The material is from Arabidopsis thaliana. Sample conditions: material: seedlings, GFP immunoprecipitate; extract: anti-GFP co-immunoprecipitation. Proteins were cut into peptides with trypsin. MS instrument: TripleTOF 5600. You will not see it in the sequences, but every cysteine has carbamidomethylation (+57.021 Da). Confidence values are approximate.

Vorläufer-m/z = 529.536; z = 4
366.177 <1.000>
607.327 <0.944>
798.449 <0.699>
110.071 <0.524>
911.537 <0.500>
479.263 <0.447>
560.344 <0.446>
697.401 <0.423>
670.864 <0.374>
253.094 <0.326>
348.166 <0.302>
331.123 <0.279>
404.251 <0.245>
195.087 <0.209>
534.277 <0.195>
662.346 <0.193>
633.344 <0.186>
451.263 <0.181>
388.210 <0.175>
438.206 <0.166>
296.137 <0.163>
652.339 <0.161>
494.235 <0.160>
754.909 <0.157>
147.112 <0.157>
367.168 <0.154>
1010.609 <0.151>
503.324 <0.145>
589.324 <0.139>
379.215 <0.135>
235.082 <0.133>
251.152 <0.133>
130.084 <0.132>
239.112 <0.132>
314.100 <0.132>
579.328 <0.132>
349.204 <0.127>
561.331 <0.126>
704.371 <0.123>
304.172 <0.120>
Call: LDHLQPASNEVITHGVSGLK (prob. 99%)
Formula: C92H151N27O30 | Bond coverage: 13 of 19 | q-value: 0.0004 | Measured neutral mass: 2114.115 Da
Labelled peaks:
366.177 b3
607.327 b5
798.449 y8
110.071 imm(H)
911.537 y9
479.263 b4
560.344 y6
697.401 y7
670.864 y13^2+
253.094 int. DH
348.166 b3-H2O
404.251 y4
195.087 int. HG
662.346 y13-NH3^2+
388.210 b7^2+
296.137 int. THG
494.235 int. DHLQ
754.909 y15^2+
147.112 y1
1010.609 y10
503.324 y5
251.152 int. HL
130.084 y1-NH3
579.328 a5
349.204 y7^2+
704.371 b6